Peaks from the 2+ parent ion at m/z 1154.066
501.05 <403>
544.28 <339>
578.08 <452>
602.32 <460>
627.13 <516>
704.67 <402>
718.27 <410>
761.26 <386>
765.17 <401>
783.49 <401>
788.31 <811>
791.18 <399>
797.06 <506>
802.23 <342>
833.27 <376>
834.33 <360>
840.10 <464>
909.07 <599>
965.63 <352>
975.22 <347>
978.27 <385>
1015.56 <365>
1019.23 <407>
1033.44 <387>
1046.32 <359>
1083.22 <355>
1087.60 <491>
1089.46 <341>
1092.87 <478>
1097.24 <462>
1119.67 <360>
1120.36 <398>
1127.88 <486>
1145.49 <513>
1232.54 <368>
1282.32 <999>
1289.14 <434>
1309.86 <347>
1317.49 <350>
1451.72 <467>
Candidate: VPVTLEWNTFSEASDQAGISR (0.60)
Peaks accounted for:
mz,ion
833.27,y8
1033.44,y10
1120.36,y11
1145.49,p-18(2+)

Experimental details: Sample organism: Trichodesmium erythraeum IMS101. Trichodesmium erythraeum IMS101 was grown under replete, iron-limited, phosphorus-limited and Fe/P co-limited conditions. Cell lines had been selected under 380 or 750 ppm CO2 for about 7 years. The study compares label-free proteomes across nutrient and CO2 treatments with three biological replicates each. Proteins extracted, embedded in polyacrylamide tube gel, reduced, alkylated, trypsin digested, peptides extracted; label-free LC-MS/MS on Orbitrap Fusion. Conditions of this sample: strain: IMS101. Enzyme: trypsin. What were the spectra measured on? Orbitrap Fusion. Low-resolution MS/MS; allow 0.5 m/z on fragment masses.